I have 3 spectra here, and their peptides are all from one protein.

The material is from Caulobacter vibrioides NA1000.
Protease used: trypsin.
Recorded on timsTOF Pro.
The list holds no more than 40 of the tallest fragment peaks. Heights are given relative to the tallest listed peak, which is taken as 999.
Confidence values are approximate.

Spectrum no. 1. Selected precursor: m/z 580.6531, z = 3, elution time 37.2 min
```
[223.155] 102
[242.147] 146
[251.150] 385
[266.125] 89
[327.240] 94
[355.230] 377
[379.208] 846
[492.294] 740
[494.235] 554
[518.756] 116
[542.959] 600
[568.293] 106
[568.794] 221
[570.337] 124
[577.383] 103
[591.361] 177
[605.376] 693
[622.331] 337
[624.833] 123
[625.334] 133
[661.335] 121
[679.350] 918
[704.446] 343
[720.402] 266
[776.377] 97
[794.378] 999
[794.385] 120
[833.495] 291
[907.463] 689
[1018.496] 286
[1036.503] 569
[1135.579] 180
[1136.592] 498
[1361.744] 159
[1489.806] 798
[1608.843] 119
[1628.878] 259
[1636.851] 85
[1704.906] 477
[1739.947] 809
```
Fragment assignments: a2 at 223.16 | b2 at 251.15 | internal HGA at 266.13 | b4 at 379.21 | b5 at 492.29 | y4 at 494.24 | y9++ at 518.76 | y15+++ at 542.96 | y10++ at 568.29 | a6 at 577.38 | b6 at 605.38 | y5 at 622.33 | y11++ at 624.83 | y11++ M+1 at 625.33 | y6-H2O at 661.34 | y6 at 679.35 | b7 at 704.45 | y7-H2O at 776.38 | y7 at 794.38 | b8 at 833.50 | y8 at 907.46 | y9-H2O at 1018.50 | y9 at 1036.50 | y10 at 1135.58 | b13 at 1361.74 | y14 at 1489.81 | y15-H2O at 1608.84 | parent at 1739.95
Ranking:
- LHGALLVELDGKDFGR 99%

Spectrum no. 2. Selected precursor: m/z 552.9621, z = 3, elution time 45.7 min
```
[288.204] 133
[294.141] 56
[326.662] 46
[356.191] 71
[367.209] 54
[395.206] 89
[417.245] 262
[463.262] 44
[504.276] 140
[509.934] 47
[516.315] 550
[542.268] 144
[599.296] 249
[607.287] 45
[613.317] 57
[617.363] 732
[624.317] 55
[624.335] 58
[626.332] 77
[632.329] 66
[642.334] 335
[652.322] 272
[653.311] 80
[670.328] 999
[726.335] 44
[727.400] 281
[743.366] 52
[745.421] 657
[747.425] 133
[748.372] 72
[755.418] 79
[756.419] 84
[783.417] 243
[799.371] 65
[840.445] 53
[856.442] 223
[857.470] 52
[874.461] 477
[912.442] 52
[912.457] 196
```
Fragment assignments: y2 at 288.20 | b7-H2O++ at 326.66 | a4 at 367.21 | b4 at 395.21 | y3 at 417.25 | y4 at 516.32 | b5 at 542.27 | b6 at 599.30 | y5 at 617.36 | a7 at 642.33 | b7-H2O at 652.32 | b7 at 670.33 | y6-H2O at 727.40 | y6 at 745.42 | a8 at 755.42 | b8 at 783.42 | y7-H2O at 856.44 | y7 at 874.46 | b9 at 912.46
Ranking:
- GHSIFGAIEQTVERI 99%

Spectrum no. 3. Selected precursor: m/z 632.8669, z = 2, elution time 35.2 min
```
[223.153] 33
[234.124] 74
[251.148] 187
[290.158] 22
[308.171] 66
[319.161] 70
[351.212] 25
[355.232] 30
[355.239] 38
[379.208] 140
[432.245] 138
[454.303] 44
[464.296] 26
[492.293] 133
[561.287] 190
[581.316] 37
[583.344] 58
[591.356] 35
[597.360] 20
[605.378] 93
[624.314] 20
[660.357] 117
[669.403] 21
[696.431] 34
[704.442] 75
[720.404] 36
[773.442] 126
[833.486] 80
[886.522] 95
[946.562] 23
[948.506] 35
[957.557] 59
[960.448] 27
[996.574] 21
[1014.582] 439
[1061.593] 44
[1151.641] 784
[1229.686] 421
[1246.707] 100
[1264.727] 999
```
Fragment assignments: a2 at 223.15 | b2 at 251.15 | b3-H2O at 290.16 | b3 at 308.17 | y3 at 319.16 | a4 at 351.21 | internal GALL at 355.23 | b4 at 379.21 | y4 at 432.25 | a5 at 464.30 | b5 at 492.29 | y5 at 561.29 | b6 at 605.38 | y6 at 660.36 | b7 at 704.44 | y7 at 773.44 | b8 at 833.49 | y8 at 886.52 | b9 at 946.56 | y9 at 957.56 | y10-H2O at 996.57 | y10 at 1014.58 | b10 at 1061.59 | y11 at 1151.64 | parent at 1264.73
Ranking:
- LHGALLVELDGK 99%

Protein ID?
Fumarylacetoacetase superfamily protein (CCNA_02614, A0A0H3CB03).

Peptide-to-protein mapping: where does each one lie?
LHGALLVELDGK (214-225), LHGALLVELDGKDFGR (214-229), GHSIFGAIEQTVERI (321-335).

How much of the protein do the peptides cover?
Coverage: 31 of 335 residues, 9%.